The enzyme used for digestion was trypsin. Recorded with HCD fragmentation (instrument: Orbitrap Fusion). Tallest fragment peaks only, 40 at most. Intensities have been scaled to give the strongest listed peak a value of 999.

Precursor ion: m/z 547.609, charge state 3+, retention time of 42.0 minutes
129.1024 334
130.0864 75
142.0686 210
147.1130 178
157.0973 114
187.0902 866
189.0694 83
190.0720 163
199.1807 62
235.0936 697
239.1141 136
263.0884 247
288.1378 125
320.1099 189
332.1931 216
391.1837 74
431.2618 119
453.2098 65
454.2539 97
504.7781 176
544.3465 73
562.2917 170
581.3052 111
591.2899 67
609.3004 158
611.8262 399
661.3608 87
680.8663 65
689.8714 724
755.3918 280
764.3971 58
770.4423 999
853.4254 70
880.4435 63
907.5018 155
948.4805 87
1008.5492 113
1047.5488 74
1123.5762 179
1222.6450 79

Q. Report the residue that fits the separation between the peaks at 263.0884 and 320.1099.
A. The separation is 57.0215, consistent with glycine (G) at residue mass 57.0215.

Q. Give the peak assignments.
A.
y(1): 147.1130
y(3): 332.1931
y(4): 431.2618
y(5): 544.3465
y(7): 770.4423
y(8): 907.5018
y(8)++: 454.2539
y(9): 1008.5492
y(9)++: 504.7781
y(10): 1123.5762
y(10)++: 562.2917
y(11): 1222.6450
y(11)++: 611.8262
y(12)++: 661.3608
y(13)++: 689.8714
y(14)++: 755.3918
b(2): 263.0884
b(3): 320.1099
y(1)-H2O: 129.1024
y(1)-NH3: 130.0864
y(13)-H2O++: 680.8663
a(2): 235.0936
GV internal: 157.0973
MG internal: 189.0694
TH internal: 239.1141
MGV internal: 288.1378
VDTH internal: 453.2098

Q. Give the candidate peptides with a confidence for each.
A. {"MMGVVDTHPEIVGQK": "99%"}

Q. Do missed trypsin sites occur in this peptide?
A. No.

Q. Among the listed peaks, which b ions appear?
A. b2 and b3.

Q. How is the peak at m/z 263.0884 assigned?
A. mz=263.0884; ion=b(2); description=the first 2 residues (MM), charge 1+

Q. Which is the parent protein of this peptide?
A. Iron-sulfur cluster carrier protein (SMUL_2402, A0AA86AQ77, Sulfurospirillum multivorans), residues 146 to 160.